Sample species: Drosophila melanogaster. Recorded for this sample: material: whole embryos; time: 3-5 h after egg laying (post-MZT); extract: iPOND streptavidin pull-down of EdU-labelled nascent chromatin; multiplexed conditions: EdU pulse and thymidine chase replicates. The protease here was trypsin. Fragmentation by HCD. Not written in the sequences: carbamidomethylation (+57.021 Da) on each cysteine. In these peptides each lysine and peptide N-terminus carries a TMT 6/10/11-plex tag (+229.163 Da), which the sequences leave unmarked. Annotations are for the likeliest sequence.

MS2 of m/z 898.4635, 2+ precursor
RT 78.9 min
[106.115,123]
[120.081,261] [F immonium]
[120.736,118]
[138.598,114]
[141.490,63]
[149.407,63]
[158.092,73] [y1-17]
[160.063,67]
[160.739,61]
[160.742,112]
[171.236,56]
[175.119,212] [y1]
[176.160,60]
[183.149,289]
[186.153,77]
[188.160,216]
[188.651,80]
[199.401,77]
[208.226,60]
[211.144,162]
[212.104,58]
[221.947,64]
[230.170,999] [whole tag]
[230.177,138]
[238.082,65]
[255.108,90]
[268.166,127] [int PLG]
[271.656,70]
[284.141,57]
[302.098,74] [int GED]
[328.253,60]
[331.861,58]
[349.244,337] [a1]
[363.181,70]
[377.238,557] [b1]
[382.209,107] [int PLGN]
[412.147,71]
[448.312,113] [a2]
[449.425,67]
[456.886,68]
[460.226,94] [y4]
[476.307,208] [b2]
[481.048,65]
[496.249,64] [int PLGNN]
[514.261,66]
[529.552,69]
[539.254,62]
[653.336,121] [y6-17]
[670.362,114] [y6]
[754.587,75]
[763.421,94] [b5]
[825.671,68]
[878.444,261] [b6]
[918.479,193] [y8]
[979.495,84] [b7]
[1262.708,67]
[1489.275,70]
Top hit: FVTGEDTFPLGNNR [0.99]
Chemical formula: C77[13C]4H123N20[15N]O25
Monoisotopic mass: 1794.9104 Da
Precursor mass error: +1.2 ppm
Matched intensity: 56%
Bonds covered: 8 of 13
From protein: Tyrosyl-DNA phosphodiesterase 1 (Tdp1, Q9VQM4)
Location: 536-549
Protein's organism: Drosophila melanogaster
Measured neutral mass: 1794.912 Da